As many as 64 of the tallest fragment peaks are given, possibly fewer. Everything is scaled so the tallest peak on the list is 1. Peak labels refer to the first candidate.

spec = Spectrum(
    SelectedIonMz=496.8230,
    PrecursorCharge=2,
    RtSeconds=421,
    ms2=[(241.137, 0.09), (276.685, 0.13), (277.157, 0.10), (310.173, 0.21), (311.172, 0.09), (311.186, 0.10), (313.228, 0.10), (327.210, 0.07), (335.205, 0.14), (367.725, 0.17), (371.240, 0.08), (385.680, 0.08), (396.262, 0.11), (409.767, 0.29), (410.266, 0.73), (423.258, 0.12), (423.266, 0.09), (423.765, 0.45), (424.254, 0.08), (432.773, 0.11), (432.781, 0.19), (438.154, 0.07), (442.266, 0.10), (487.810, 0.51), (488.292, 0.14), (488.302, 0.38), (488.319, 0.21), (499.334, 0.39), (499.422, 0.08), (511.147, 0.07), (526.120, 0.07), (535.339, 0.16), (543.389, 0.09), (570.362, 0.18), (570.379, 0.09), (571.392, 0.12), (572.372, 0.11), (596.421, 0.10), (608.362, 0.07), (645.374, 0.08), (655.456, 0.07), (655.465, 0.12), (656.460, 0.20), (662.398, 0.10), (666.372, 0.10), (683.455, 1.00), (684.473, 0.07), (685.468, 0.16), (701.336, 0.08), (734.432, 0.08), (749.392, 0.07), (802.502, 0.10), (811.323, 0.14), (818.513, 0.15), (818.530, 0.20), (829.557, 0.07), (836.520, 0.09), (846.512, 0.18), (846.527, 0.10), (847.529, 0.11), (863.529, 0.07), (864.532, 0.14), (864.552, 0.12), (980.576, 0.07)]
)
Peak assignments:
y2+	310.173
y3+	423.258
y7+	836.520
b3+	371.240
b4+	499.334
b5+	570.379
b6+	683.455
b7+	846.527
b7++	423.765
y7-H2O+	818.513
y7-H2O++	409.767
b5-H2O++	276.685
a6+	655.465
parent-H2O++	487.810
parent-NH3++	488.302
Ranked matches: {"RTLKALYK": 0.90}
Molecular formula: C46H81N13O11 | Theoretical neutral mass: 991.6179 Da | Mass error: +13.7 ppm | Matched intensity: 40% | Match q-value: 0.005 | Protein's organism: Mus musculus | Order taken from the database: T2-L3

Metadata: Sample: Mus musculus. Endogenous peptide extraction from mouse plasma (6 µL equivalent) and organs (400 µg equivalent); timsTOF HT LC-MS with DDA and DIA acquisition; some liver DDA runs compare precursor charge ranges 1-5 and 2-5. Sample details: material: liver; extract: endogenous peptide extract. Undigested sample; no protease applied. Measured on timsTOF HT.